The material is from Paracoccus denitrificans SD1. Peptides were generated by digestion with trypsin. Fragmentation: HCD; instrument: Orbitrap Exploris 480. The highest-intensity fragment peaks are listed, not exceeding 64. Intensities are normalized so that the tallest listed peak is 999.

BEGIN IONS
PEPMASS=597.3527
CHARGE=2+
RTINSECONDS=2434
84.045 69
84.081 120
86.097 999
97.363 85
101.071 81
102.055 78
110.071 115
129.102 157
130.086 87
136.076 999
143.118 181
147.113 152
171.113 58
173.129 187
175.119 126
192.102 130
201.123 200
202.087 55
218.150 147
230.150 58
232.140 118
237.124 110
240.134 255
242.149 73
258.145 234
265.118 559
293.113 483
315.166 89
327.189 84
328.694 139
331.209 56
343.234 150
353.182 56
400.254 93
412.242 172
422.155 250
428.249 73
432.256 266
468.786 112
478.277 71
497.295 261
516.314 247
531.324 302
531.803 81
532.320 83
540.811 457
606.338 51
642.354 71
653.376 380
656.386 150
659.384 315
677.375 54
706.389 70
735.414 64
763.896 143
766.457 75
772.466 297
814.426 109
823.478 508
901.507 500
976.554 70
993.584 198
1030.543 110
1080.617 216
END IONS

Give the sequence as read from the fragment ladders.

A neutral mass of 1192.691 Da follows from the precursor at m/z 597.3527 with charge 2+.

y ions read from the C-terminal end; the starting point is water plus a proton (19.018):
y1 147.113: +128.095 = K
y2 218.150: +71.037 = A
y? 516.314: +298.164 = a gap, left open
y? 653.376: +137.062 = H
y? 766.457: +113.081 = L/I
y? 823.478: +57.021 = G
y? 993.584: +170.106 = tentatively A + V, or G + L/I, order unknown
y? 1080.617: +87.033 = S
From the final y ion to the whole peptide (MH+): 113.08 = L/I

b series | from N-terminus | start H+ (1.007):
b2 201.123: +200.116 = tentatively L/I + S, or T + V, order unknown
b3 258.145: +57.022 = G
b5 428.249: +170.104 = tentatively A + V, or G + L/I, order unknown
b? 735.414: +307.165 = a gap, left open
b? 976.554: +241.140 = tentatively L/I + Q, order unknown
What is left from the last b ion to MH+ less water: 199.13 = tentatively A + K, order unknown

Given the precursor mass, the b ion at 258.145 and the y ion at 823.478 break bonds that are 113.08 apart: L/I
Given the precursor mass, the b ion at 735.414 and the y ion at 516.314 break bonds that are 57.02 apart: G

Result: LSGLGLHG[241.140 Da]AK, incomplete where a mass is shown. L is written for L/I.

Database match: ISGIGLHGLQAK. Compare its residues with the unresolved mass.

241.140: LQ, 241.143 by calculation
The peptide's calculated mass is 1192.693 Da.

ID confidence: 0.99
Peak identities:
| m/z | ion |
|---|---|
| 84.045 | immonium Q-NH3 |
| 84.081 | immonium K-NH3 |
| 86.097 | immonium L/I |
| 101.071 | immonium Q |
| 110.071 | immonium H |
| 129.102 | y1-H2O |
| 130.086 | y1-NH3 |
| 143.118 | int. GI-CO |
| 147.113 | y1 |
| 171.113 | int. GI |
| 173.129 | a2 |
| 201.123 | b2 |
| 218.150 | y2 |
| 230.150 | a3 |
| 240.134 | b3-H2O |
| 242.149 | int. LQ |
| 258.145 | b3 |
| 315.166 | int. SGIG |
| 327.189 | y6 2+ |
| 400.254 | a5 |
| 412.242 | y8 2+ |
| 428.249 | b5 |
| 468.786 | y9 2+ |
| 497.295 | y10 2+ |
| 516.314 | y5 |
| 531.803 | y11-H2O 2+ |
| 540.811 | y11 2+ |
| 653.376 | y6 |
| 735.414 | b8 |
| 766.457 | y7 |
| 823.478 | y8 |
| 976.554 | b10 |
| 993.584 | y10 |
| 1080.617 | y11 |
Likely also present: YEELQVTVGR, charge 2, m/z 597.31; its peaks: y1 175.119, y2 232.140, b2 293.113, y3 331.209, b3 422.155, y4 432.256, y5 531.324, y6 659.384, y7 772.466, y8 901.507